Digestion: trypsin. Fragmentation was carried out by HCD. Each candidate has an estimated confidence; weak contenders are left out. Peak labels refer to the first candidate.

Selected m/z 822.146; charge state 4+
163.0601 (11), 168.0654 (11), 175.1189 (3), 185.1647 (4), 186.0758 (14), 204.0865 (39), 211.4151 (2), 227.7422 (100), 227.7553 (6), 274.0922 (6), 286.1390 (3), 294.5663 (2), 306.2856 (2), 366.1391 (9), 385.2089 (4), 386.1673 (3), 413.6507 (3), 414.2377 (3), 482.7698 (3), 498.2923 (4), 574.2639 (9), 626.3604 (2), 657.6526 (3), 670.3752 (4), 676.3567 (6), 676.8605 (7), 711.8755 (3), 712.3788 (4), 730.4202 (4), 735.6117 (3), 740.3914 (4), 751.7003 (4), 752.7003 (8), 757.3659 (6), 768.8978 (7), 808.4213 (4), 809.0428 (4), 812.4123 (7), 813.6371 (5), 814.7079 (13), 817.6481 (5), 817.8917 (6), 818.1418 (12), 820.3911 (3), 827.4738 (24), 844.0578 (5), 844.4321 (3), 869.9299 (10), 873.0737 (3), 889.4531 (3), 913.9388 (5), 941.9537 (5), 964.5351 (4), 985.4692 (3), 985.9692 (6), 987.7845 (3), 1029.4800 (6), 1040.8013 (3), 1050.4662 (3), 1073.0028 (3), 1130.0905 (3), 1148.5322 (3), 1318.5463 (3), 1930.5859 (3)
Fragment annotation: {"y1 +R": 175.1189, "y8": 730.4202, "y9 +P": 827.4738, "y9²⁺": 414.2377, "y10 +H": 964.5351, "y10²⁺": 482.7698, "y15²⁺": 676.3567, "y16²⁺ +A": 711.8755, "y17²⁺ +G": 740.3914, "y18²⁺ +G": 768.8978, "y19²⁺ +S": 812.4123, "y20²⁺ +N[Deamidated]": 869.9299, "y22²⁺ +GS": 941.9537, "y23²⁺ +S": 985.4692, "y29³⁺": 814.7079, "b4": 385.2089, "b5 +L": 498.2923, "b7 +TA": 670.3752, "a2": 185.1647, "precursor-H2O⁴⁺": 817.6481, "precursor-NH3⁴⁺": 817.8917, "int. LDG": 286.1390, "int. PGSGS": 386.1673, "y15²⁺ iso1": 676.8605, "y16²⁺ iso1": 712.3788, "precursor-NH3⁴⁺ iso1": 818.1418, "y23²⁺ iso1": 985.9692}
Ranking: {"VLDGLTASSPGSGSSSGSN[Deamidated]SGGAGSGSVHPGGTAGVLR": "highly likely"}
Modifications: deamidation on N19; Elemental formula: C132H217N43O55; Monoisotopic mass: 3284.5505 Da; Explained intensity: 34%; Bond coverage: 16 of 37; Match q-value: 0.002